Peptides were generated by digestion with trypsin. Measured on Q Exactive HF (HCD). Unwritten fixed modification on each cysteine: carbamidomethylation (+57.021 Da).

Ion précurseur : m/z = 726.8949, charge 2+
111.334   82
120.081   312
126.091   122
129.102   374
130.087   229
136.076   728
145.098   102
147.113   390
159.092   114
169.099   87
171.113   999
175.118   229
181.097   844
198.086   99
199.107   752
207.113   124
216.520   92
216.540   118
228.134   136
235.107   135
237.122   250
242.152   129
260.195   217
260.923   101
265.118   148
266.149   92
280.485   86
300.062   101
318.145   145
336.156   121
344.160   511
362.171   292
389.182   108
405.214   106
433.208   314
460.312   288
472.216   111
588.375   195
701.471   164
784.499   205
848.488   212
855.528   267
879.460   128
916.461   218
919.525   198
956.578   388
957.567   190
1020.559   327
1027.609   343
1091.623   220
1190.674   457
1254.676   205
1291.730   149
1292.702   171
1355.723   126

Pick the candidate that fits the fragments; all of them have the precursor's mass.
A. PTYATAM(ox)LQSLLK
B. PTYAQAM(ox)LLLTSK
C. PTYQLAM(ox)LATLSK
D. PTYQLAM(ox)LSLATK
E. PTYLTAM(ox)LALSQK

Answer A: PTYATAM(ox)LQSLLK. Ion matches (b and y): 12 for A, 8 for B, 6 for C, 6 for D and 6 for E.

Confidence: 99%
Ion assignments: y1-H2O = 129.102 | y1-NH3 = 130.087 | immonium Y = 136.076 | y1 = 147.113 | a2 = 171.113 | b2-H2O = 181.097 | b2 = 199.107 | int. YA-CO = 207.113 | int. YA = 235.107 | int. TY-CO = 237.122 | int. LQ = 242.152 | y2 = 260.195 | int. TY = 265.118 | int. TYA-H2O = 318.145 | int. TYA = 336.156 | b3-H2O = 344.160 | b3 = 362.171 | int. M(ox)LQ = 389.182 | a4 = 405.214 | b4 = 433.208 | y4 = 460.312 | y5 = 588.375 | y7 = 848.488 | y8-CH4SO = 855.528 | y8 = 919.525 | y9-CH4SO = 956.578 | y10-CH4SO = 1027.609 | y10 = 1091.623 | y11-CH4SO = 1190.674 | y11 = 1254.676 | y12-CH4SO = 1291.730 | y12 = 1355.723